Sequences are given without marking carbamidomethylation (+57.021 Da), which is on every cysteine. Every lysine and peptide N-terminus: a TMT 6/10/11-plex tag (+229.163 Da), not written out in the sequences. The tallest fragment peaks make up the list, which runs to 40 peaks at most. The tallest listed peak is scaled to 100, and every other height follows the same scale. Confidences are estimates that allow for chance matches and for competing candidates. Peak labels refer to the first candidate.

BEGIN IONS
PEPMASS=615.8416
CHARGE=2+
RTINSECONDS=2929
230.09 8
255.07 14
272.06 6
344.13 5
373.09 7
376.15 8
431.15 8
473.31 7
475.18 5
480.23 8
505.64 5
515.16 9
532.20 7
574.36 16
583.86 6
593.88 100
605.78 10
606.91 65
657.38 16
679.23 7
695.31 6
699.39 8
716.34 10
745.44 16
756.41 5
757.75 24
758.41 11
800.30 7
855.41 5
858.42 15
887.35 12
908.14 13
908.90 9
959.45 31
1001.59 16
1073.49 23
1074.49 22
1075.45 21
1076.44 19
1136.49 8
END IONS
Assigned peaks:
272.06  y2
373.09  y3
800.30  y6
887.35  y7
344.13  b1
431.15  b2
745.44  b4
858.42  b5
959.45  b6
255.07  y2-NH3
606.91  prec-H2O^2
Ranking:
* NSWQITPR | 0.99
Mods: only the fixed ones; Share of listed intensity explained: 31%; Cleavages seen: 5 of 7; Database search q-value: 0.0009; Protein match: Cell surface hyaluronidase CEMIP2 (CEMIP2, Q9UHN6); Location: 905-912; Organism: Homo sapiens; Order taken from the database: W3-Q4, P7-R8

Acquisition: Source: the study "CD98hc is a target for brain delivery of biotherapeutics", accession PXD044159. The sample was prepared from Homo sapiens. Proteolysis was carried out with trypsin. Tandem mass spectra were obtained on Orbitrap Fusion by means of CID fragmentation. Expect fragment mass errors of up to 0.5 m/z.